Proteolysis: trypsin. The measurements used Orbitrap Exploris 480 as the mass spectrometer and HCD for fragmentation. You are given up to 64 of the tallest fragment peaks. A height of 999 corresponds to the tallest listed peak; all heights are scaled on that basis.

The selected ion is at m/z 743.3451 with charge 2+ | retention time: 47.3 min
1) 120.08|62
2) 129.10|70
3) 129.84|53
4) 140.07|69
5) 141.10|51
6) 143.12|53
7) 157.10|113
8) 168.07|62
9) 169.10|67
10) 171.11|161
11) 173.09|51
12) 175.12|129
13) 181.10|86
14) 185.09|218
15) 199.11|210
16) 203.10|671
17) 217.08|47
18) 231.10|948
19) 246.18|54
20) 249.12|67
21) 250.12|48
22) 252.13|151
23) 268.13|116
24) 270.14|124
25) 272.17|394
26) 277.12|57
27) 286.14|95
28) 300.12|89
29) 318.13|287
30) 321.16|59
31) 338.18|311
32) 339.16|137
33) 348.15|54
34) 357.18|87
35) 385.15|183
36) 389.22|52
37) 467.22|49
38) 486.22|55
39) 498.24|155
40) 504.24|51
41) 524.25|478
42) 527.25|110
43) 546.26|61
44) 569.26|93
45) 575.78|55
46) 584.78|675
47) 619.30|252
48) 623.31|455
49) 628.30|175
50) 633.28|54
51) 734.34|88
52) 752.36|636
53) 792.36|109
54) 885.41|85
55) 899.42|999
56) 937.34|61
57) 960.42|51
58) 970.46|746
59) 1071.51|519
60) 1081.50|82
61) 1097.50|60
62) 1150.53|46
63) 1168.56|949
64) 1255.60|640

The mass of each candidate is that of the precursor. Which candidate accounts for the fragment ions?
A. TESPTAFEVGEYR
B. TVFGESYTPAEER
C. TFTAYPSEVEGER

Candidate A, TESPTAFEVGEYR.

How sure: 99%
Assigned peaks: 120.08 (immonium F), 129.10 (int(VG-CO)), 157.10 (int(VG)), 171.11 (int(PT-CO)), 173.09 (int(TA)), 175.12 (y1+), 181.10 (int(PT-H2O)), 185.09 (int(SP)), 199.11 (int(PT)), 203.10 (a2+), 217.08 (int(ES)), 231.10 (b2+), 249.12 (int(FE-CO)), 252.13 (int(PTA-H2O)), 268.13 (int(SPT-H2O)), 270.14 (int(PTA)), 277.12 (int(FE)), 286.14 (int(SPT)), 300.12 (b3-H2O+), 318.13 (b3+), 321.16 (y2-NH3+), 338.18 (y2+), 357.18 (int(SPTA)), 467.22 (y3+), 524.25 (y4+), 527.25 (y9-H2O++), 546.26 (int(PTAFE)), 569.26 (b6-H2O+), 575.78 (y10-H2O++), 584.78 (y10++), 619.30 (y11-H2O++), 623.31 (y5+), 628.30 (y11++), 734.34 (b7+), 752.36 (y6+), 899.42 (y7+), 970.46 (y8+), 1071.51 (y9+), 1168.56 (y10+), 1255.60 (y11+)